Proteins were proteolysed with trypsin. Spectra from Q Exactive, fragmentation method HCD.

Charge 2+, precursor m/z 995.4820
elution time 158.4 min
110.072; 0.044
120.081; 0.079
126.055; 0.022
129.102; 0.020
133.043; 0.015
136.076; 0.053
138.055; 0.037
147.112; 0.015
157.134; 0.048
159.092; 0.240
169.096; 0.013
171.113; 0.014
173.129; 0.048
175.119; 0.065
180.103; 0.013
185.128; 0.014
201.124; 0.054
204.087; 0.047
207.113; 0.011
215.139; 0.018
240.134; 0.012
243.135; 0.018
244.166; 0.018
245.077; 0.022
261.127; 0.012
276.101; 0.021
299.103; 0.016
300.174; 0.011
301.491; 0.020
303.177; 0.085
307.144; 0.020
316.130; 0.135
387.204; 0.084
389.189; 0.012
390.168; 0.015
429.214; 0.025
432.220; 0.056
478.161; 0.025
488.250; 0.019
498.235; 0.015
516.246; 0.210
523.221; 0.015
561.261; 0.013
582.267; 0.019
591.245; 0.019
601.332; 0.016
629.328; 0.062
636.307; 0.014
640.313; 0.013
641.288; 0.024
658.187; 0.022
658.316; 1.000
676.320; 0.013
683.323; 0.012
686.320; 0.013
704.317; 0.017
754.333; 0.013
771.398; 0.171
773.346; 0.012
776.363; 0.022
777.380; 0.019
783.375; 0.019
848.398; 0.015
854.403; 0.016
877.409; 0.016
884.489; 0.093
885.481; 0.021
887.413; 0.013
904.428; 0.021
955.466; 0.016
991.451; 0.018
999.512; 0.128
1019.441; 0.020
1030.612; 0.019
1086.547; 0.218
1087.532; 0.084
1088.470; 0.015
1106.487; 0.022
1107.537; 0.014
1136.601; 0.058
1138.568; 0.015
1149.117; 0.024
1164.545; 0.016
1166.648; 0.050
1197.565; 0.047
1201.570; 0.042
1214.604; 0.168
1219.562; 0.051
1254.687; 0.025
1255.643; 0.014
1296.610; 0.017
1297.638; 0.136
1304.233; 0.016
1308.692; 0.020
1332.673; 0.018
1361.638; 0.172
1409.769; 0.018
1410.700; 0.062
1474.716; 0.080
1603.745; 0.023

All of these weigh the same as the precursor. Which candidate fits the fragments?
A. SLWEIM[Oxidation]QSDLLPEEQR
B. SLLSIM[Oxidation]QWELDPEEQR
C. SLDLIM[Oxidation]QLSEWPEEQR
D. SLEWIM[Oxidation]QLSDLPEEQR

Choice A, SLWEIM[Oxidation]QSDLLPEEQR. b and y ion matches: 23 for A, 9 for B, 7 for C and 17 for D.

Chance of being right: 99%
Labelled peaks:
| m/z | ion |
|---|---|
| 159.092 | Imm-W |
| 173.129 | a2 |
| 175.119 | y1 |
| 201.124 | b2 |
| 215.139 | internal EI-CO |
| 243.135 | internal EI |
| 261.127 | internal IM[Oxidation] |
| 276.101 | internal M[Oxidation]Q |
| 303.177 | y2 |
| 316.130 | internal WE |
| 387.204 | b3 |
| 389.189 | internal IM[Oxidation]Q |
| 390.168 | internal EIM[Oxidation] |
| 429.214 | internal LWE |
| 432.220 | y3 |
| 478.161 | internal M[Oxidation]QSD |
| 488.250 | a4 |
| 498.235 | b4-H2O |
| 516.246 | b4 |
| 561.261 | y4 |
| 601.332 | a5 |
| 629.328 | b5 |
| 640.313 | y5-H2O |
| 641.288 | y5-NH3 |
| 658.316 | y5 |
| 771.398 | y6 |
| 776.363 | b6 |
| 884.489 | y7 |
| 887.413 | b7-NH3 |
| 904.428 | b7 |
| 991.451 | b8 |
| 999.512 | y8 |
| 1086.547 | y9 |
| 1088.470 | b9-H2O |
| 1106.487 | b9 |
| 1197.565 | y10-NH3 |
| 1201.570 | b10-H2O |
| 1214.604 | y10 |
| 1219.562 | b10 |
| 1297.638 | y11-CH4SO |
| 1332.673 | b11 |
| 1361.638 | y11 |
| 1474.716 | y12 |
| 1603.745 | y13 |